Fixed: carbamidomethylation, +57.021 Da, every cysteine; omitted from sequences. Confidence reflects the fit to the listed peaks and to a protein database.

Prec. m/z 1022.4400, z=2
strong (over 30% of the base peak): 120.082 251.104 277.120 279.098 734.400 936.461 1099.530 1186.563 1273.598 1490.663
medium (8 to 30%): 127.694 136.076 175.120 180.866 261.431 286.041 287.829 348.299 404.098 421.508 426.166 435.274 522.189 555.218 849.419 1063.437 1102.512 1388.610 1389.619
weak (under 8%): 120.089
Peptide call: DYFETDSSYSDANNFIR
Assignment confidence: 0.99
Alternatives: none found
Modifications: none
Error: +7.9 ppm
Cleavages seen: 12 of 16
Protein match: Tyrosine-protein kinase FRK (FRK, P42685)
Residues: 489-505
Species: Homo sapiens
What each peak is: 1099.530 (y9) | 936.461 (y8) | 279.098 (b2) | 120.082 (imm F) | 251.104 (a2) | 277.120 (int(FE)) | 1273.598 (y11) | 1186.563 (y10) | 734.400 (y6) | 1389.619 (y12 13C) | 1388.610 (y12) | 849.419 (y7) | 555.218 (b4) | 435.274 (y3) | 175.120 (y1) | 136.076 (imm Y) | 426.166 (b3)

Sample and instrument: The sample was sourced from Homo sapiens. Fragmentation mode: HCD.